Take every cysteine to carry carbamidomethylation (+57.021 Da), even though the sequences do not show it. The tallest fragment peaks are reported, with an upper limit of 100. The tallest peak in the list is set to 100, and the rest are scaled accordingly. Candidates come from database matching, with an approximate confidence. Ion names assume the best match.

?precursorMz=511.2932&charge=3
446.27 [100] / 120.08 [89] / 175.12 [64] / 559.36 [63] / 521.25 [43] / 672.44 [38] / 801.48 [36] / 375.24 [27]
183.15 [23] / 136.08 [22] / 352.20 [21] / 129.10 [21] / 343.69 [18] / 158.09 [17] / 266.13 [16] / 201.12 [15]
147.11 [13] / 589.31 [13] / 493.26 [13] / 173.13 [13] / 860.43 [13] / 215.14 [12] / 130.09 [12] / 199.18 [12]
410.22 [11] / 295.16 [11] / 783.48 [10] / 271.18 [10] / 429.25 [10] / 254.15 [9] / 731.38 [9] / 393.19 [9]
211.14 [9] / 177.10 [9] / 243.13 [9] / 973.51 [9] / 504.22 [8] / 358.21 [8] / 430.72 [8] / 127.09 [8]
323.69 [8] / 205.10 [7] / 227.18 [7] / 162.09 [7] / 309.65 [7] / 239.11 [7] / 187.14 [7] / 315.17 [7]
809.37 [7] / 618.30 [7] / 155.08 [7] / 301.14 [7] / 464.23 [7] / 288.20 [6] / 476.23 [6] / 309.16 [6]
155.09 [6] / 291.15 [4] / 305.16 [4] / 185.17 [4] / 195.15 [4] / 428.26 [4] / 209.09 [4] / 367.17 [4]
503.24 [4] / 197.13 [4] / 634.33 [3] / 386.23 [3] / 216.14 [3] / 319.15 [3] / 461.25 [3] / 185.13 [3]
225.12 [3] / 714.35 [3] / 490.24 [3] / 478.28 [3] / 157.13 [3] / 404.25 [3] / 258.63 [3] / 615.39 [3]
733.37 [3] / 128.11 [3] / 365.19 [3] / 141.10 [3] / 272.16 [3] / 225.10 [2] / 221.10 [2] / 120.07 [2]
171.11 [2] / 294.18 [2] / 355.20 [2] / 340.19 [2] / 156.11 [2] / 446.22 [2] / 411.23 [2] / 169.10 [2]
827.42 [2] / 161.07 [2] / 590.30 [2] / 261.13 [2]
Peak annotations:
a(2) 127.09
b(2) 155.08
int LA-CO 157.13
y(1)-NH3 158.09
int SL-CO 173.13
y(1) 175.12
int PI-CO 183.15
int LA 185.13
int LL-CO 199.18
int SL 201.12
int PI 211.14
int IE-CO 215.14
int TH-H2O 221.10
int IE-H2O 225.12
int LL 227.18
int TH 239.11
int IE 243.13
int LAS-H2O 254.15
b(5)^2 261.13
int HQ 266.13
y(2)-NH3 271.18
int LAS 272.16
y(2) 288.20
b(6)-NH3^2 301.14
b(6)^2 309.65
y(3)-NH3 358.21
a(4) 365.19
int THQ 367.17
y(3) 375.24
b(4) 393.19
y(4)-H2O 428.26
y(4)-NH3 429.25
b(8)^2 430.72
y(4) 446.27
int PTHQ 464.23
b(5)-H2O 503.24
b(5)-NH3 504.22
b(5) 521.25
y(5) 559.36
a(6) 590.30
b(6) 618.30
y(6) 672.44
b(7)-NH3 714.35
b(7) 731.38
y(7)-H2O 783.48
y(7) 801.48
b(8) 860.43
b(9) 973.51
Best hit: GPTHQPIELLASLR, 0.99
Modifications: none; Formula: C68H114N20O20; Calculated monoisotopic mass: 1530.8518 Da; Error: +3.9 ppm; Explained intensity: 63%; Cleavages seen: 11 of 13; From protein: Transketolase (tkt, Q73N48); Protein positions: 470-483; Organism: Treponema denticola; Measured neutral mass: 1530.858 Da; Peptide ends: one end was not made by the enzyme; Stretches of unproven order: G1-P2, T3-H4

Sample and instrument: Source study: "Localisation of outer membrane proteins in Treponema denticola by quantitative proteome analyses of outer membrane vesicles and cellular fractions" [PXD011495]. Origin (species): Treponema denticola ATCC 35405. The sample: strain: ATCC 35405. The sample was digested using trypsin. Tandem mass spectra were obtained on Q Exactive by means of HCD fragmentation.